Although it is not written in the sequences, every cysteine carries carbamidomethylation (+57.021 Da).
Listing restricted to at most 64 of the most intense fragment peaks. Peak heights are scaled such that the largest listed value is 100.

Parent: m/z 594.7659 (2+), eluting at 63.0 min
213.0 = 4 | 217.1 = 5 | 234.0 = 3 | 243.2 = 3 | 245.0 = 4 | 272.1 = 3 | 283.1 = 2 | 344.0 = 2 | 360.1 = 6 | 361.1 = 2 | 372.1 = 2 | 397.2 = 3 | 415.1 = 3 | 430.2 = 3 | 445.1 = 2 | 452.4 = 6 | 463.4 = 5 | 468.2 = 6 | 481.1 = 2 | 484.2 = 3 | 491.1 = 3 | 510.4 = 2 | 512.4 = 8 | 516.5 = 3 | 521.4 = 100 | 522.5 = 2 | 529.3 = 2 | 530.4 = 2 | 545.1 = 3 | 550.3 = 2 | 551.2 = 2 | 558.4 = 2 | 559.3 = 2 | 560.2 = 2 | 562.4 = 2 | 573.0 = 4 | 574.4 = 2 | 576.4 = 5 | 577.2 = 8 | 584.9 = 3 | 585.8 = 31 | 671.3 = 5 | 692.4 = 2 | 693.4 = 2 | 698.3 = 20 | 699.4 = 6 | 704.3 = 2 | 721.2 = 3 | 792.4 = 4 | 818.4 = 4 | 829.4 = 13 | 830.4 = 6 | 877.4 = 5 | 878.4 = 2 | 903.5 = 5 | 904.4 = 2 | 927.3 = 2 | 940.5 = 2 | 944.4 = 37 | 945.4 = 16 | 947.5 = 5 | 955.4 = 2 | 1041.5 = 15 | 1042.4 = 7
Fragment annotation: 397.2 y3, 468.2 y4, 698.3 y6, 829.4 y7, 944.4 y8, 1041.5 y9, 521.4 y9++, 360.1 b3, 491.1 b4, 721.2 b6, 792.4 b7, 955.4 b8, 1042.4 b9, 585.8 precursor-H2O++, 699.4 y6 isotope, 830.4 y7 isotope, 945.4 y8 isotope
Interpretation: FPDMTEAYSK
Confidence in the match: firm, 99%
Also possible: nothing close
Precursor error: +0.3 ppm
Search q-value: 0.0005
Source protein: Purine nucleoside phosphorylase (HNR31_000077, A0A7W0BX90)
Observed mass: 1187.517 Da

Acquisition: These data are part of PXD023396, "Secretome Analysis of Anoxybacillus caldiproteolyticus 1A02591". Biological source: Thermaerobacillus caldiproteolyticus. Secreted proteases of a thermophilic deep-sea hydrothermal vent bacterium were surveyed to understand its role in organic nitrogen degradation. The strain was grown in casein medium and the culture supernatant proteome was analysed in a single run. Experimental condition: strain: 1A02591; material: culture supernatant (secretome); medium: casein medium (0.3% casein, 0.2% yeast extract, artificial seawater, pH 7.5); time: 12 h growth at 55°C; extract: TCA/acetone precipitated proteins, trypsin digest; genome: JAEILW000000000. Proteins were digested with trypsin. Spectra were recorded on LTQ Orbitrap Elite using CID fragmentation. The fragment scans are low resolution (about ±0.5 m/z).